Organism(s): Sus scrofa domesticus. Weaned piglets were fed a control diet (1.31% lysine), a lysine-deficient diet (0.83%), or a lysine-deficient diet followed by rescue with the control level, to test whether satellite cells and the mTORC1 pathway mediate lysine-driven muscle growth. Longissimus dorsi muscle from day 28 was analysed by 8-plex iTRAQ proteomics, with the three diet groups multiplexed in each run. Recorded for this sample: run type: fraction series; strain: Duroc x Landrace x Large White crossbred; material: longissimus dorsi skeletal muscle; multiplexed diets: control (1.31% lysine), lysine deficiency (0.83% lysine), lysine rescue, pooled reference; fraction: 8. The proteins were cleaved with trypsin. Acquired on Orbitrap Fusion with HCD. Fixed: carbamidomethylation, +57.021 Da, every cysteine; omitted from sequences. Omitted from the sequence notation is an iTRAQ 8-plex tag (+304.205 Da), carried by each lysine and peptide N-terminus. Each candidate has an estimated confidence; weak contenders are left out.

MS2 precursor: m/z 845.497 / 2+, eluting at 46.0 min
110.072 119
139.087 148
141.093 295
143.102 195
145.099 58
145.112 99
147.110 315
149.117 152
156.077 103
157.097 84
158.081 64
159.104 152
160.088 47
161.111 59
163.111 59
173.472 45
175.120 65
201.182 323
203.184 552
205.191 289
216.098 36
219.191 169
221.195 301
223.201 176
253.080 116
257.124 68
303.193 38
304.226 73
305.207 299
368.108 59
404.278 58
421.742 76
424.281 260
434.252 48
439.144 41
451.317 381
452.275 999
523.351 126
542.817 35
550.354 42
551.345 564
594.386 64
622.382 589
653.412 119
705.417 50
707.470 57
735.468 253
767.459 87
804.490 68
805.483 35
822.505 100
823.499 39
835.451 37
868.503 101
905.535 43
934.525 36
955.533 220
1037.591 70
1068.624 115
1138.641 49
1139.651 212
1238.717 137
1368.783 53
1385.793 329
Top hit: FVALSTNTTK (very strong, 99%)
Modifications: only the fixed ones
Molecular formula: C62[13C]14H128N18[15N]2O22
Theoretical neutral mass: 1688.9922 Da
Bonds covered: 9 of 9
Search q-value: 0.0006
Specificity: one end was not made by the enzyme
Residues the ladder does not order: none
Fragment annotation:
ion	m/z
internal-TN	216.10
a1	424.28
y1	451.32
b1	452.28
a2	523.35
b2	551.35
a3	594.39
b3	622.38
y3	653.41
a4	707.47
b4	735.47
y4	767.46
b5-H2O	804.49
b5	822.51
y5	868.50
b6-H2O	905.54
y6	955.53
b7	1037.59
y7	1068.62
b8	1138.64
y8	1139.65
y9	1238.72